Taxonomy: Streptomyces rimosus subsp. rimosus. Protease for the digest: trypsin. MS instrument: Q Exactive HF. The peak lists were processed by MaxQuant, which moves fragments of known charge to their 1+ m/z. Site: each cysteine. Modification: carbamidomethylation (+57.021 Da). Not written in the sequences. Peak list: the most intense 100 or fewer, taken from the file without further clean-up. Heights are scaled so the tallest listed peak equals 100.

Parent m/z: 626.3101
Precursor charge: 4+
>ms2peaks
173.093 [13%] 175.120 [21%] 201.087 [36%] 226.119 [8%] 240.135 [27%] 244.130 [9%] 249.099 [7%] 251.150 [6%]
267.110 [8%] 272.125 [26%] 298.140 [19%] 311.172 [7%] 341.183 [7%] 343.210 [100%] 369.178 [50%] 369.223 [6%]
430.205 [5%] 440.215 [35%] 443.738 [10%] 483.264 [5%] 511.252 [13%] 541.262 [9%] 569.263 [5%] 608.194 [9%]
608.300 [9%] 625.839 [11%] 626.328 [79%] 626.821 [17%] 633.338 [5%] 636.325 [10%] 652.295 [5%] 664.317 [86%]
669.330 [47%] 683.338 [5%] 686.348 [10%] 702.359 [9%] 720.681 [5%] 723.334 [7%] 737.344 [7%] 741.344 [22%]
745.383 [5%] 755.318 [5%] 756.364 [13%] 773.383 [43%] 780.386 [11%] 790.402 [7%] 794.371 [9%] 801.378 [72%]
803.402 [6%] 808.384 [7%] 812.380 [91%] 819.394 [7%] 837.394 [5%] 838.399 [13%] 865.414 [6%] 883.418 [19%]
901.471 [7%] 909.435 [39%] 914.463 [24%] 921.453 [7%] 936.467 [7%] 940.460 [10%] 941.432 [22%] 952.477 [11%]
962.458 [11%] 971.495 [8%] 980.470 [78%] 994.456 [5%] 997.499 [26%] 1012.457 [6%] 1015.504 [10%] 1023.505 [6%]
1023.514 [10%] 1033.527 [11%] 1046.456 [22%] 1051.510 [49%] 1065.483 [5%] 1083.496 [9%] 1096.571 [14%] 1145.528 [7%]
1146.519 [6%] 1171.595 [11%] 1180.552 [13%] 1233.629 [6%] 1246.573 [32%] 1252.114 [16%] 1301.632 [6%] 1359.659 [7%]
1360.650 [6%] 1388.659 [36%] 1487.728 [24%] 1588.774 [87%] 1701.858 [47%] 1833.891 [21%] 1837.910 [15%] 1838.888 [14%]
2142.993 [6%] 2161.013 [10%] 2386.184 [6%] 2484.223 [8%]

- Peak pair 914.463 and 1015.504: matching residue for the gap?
  The residue matching the gap of 101.041 is threonine (T), residue mass 101.048.

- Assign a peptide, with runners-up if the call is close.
  DGTRPHHLTVGLYDRDPNDPAR 99%

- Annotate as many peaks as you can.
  [(343.210, "y3"), (1588.774, "y14"), (664.317, "b6"), (801.378, "b7"), (669.330, "y6"), (1701.858, "y15"), (773.383, "b14-NH3^2"), (1388.659, "y12"), (997.499, "b9-H2O"), (914.463, "b8"), (1487.728, "y13"), (1833.891, "b16"), (175.120, "y1"), (1096.571, "b10-H2O"), (1171.595, "b11"), (1015.504, "b9"), (940.460, "y8"), (636.325, "a6"), (251.150, "int HL"), (2142.993, "b19-NH3"), (430.205, "b4"), (720.681, "b19^3")]

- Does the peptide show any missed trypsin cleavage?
  1 altogether: after R15.

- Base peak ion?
  m/z: 343.210 | Ion: y3 | Description: the last 3 residues (PAR), charge 1+